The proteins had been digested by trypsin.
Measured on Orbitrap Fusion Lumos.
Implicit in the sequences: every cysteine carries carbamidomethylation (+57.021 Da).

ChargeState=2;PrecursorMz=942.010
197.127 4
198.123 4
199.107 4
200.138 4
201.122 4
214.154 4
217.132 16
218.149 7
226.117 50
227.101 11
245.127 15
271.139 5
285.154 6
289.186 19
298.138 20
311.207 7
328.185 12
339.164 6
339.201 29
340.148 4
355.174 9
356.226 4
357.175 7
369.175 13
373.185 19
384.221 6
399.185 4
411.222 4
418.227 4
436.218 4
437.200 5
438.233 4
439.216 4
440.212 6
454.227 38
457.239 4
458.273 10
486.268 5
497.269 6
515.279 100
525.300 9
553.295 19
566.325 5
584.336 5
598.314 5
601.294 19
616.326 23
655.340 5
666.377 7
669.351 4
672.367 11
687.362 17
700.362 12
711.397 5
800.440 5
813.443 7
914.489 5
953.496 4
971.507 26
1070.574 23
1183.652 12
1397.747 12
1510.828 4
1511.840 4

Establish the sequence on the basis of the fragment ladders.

The precursor at m/z 942.010, charge 2+, has a neutral mass of 1882.005 Da.

From a start of water plus a proton (19.018), the y ions read from the C-terminal end:
y2 218.149: +199.131 = a mass that would fit A + K
y3 289.186: +71.037 = A
y4 418.227: +129.041 = E
y5 515.279: +97.052 = P
y6 616.326: +101.047 = T
y7 687.362: +71.036 = A
y8 800.440: +113.078 = L/I
y9 914.489: +114.049 = N
y10 971.507: +57.018 = G
y11 1070.574: +99.067 = V
y12 1183.652: +113.078 = L/I
y14 1397.747: +214.095 = a mass that would fit D + V
y15 1510.828: +113.081 = L/I
Delta mass, final y ion to intact peptide (MH+): 372.18 = an unassigned stretch

b ladder from the N-terminus, baseline proton = 1.007:
b2 245.127: +244.120 = a mass that would fit F + P, or L/I + M
b3 373.185: +128.058 = Q
b4 486.268: +113.083 = L/I
b5 601.294: +115.026 = D
b6 700.362: +99.068 = V
b7 813.443: +113.081 = L/I

From these steps alone: [244.120]QLDVLVGNLATPEA[199.131]. Any L could be I.

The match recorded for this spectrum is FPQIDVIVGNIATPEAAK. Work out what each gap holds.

FP accounts for the 244.120 gap (calc. 244.121).
AK accounts for the 199.131 gap (calc. 199.132).
Its calculated mass is 1882.020 Da, and the precursor gives 1882.005.

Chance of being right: 0.99
Explained peaks:
mz,ion
218.149,y2+ +AK
289.186,y3+ +A
418.227,y4+ +E
515.279,y5+ +P
616.326,y6+ +T
687.362,y7+ +A
800.440,y8+ +I
914.489,y9+ +N
971.507,y10+ +G
1070.574,y11+ +V
1183.652,y12+ +I
1397.747,y14+ +DV
1510.828,y15+ +I
245.127,b2+ +FP
373.185,b3+ +Q
486.268,b4+ +I
601.294,b5+ +D
700.362,b6+ +V
813.443,b7+ +I
200.138,y2-H2O+
201.122,y2-NH3+
497.269,y5-H2O+
598.314,y6-H2O+
669.351,y7-H2O+
953.496,y10-H2O+
355.174,b3-H2O+
217.132,a2+
458.273,a4+
672.367,a6+
198.123,int(PQ-CO)
199.107,int(TP)
226.117,int(PQ)
227.101,int(PE)
271.139,int(VGN)
285.154,int(GNI)
298.138,int(PEA)
328.185,int(IDV)
339.201,int(PQI)
357.175,int(QID)
369.175,int(PEAA)
384.221,int(IVGN)
399.185,int(ATPE)
454.227,int(PQID)
553.295,int(PQIDV)
666.377,int(PQIDVI)
1511.840,y15+ iso1